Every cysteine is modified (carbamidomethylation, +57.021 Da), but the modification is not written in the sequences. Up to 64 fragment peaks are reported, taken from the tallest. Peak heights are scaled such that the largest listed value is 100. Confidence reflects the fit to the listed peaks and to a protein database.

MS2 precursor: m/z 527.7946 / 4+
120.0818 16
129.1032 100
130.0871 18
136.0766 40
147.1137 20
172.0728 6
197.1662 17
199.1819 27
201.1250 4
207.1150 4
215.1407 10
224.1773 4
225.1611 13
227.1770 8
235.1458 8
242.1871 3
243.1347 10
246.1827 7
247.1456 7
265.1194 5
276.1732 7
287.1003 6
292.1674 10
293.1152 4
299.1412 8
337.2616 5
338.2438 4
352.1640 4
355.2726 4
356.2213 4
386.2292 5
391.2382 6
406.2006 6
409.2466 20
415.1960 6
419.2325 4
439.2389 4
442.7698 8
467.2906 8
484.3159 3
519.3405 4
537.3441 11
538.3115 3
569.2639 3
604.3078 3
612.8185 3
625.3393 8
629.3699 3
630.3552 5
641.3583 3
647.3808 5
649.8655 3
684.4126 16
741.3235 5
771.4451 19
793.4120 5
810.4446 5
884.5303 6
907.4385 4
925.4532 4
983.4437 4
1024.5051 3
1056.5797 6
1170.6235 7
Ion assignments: y1 = 147.1137; y2 = 246.1827; y3 = 409.2466; y4 = 537.3441; y5 = 684.4126; y6 = 771.4451; y6^2 = 386.2292; y7 = 884.5303; y7^2 = 442.7698; y9 = 1056.5797; y10 = 1170.6235; y11^2 = 649.8655; b2 = 242.1871; b3 = 355.2726; b4 = 484.3159; b5 = 647.3808; b6 = 810.4446; b10^2 = 612.8185; y1-H2O = 129.1032; y1-NH3 = 130.0871; y3-H2O = 391.2382; b2-H2O = 224.1773; b2-NH3 = 225.1611; b3-H2O = 337.2616; b3-NH3 = 338.2438; b4-NH3 = 467.2906; b5-H2O = 629.3699; b5-NH3 = 630.3552; b6-NH3 = 793.4120; b10-NH3^2 = 604.3078; int(NG) = 172.0728; int(LI-CO) = 199.1819; int(LS) = 201.1250; int(IE-CO) = 215.1407; int(LI) = 227.1770; int(IE) = 243.1347; int(EY-CO) = 265.1194; int(FK) = 276.1732; int(NGD) = 287.1003; int(YK) = 292.1674; int(EY) = 293.1152; int(LIE) = 356.2213; int(IEY) = 406.2006; int(KNGD) = 415.1960; int(FKY) = 439.2389; int(IEYY) = 569.2639; immonium F = 120.0818; immonium Y = 136.0766
Best match: KLIEYYKNGDLSFKYVK (prob. 99%)
Mods: none; Formula: C101H154N22O27; Theoretical neutral mass: 2107.1354 Da; Explained intensity: 85%; From protein: Glucosamine-6-phosphate deaminase 1 (GNPDA1, P46926); Observed mass: 2107.149 Da; Residues the ladder does not order: K1-L2, G9-D10

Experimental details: Organism(s): Homo sapiens. Cleavage enzyme: trypsin. The spectra were recorded with HCD fragmentation.